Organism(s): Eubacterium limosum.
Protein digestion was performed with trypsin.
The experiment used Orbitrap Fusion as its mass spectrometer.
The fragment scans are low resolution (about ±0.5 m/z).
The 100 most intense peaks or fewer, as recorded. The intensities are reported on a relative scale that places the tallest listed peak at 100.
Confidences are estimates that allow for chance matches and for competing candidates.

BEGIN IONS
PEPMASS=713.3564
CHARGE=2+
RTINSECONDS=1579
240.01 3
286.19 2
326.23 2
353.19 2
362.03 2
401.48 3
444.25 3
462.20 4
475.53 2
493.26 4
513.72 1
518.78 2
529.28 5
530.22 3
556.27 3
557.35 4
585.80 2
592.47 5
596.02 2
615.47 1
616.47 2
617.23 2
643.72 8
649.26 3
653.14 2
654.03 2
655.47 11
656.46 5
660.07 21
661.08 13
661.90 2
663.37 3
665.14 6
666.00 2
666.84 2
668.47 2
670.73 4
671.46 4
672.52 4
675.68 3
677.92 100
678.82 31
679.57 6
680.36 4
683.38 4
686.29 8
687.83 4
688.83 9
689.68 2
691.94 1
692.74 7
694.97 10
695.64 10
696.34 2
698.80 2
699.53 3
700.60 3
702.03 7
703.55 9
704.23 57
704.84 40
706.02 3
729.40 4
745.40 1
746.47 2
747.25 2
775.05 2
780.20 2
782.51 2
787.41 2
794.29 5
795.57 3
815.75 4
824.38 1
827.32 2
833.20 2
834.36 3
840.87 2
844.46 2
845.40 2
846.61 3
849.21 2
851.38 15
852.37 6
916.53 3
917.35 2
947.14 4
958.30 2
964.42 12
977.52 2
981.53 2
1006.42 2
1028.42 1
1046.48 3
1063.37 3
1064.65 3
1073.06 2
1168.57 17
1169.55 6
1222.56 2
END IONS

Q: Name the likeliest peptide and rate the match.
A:
1. EKGFLGDSVMGTGK (prob. 0.99)

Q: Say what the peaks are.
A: y5 at 493.26, y8 at 794.29, y9 at 851.38, y10 at 964.42, y11++ at 556.27, y12 at 1168.57, b4 at 462.20, b12 at 1222.56, b4-H2O at 444.25, b5-H2O at 557.35, b7-H2O at 729.40, b9-NH3 at 916.53, b10-H2O at 1046.48, prec-H2O++ at 704.23, y9 13C at 852.37, y12 13C at 1169.55

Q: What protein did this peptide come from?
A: NADH dehydrogenase (B2M23_16040, A0AAC9W4I4), residues 253 to 266 (not unique: other genes encoding it, 2).

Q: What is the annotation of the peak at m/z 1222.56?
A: The ion b12 gives the peak at m/z 1222.56; it corresponds to the first 12 residues (EKGFLGDSVMGT), charge 1+.

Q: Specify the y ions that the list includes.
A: y5, y8, y9, y10, y11 and y12.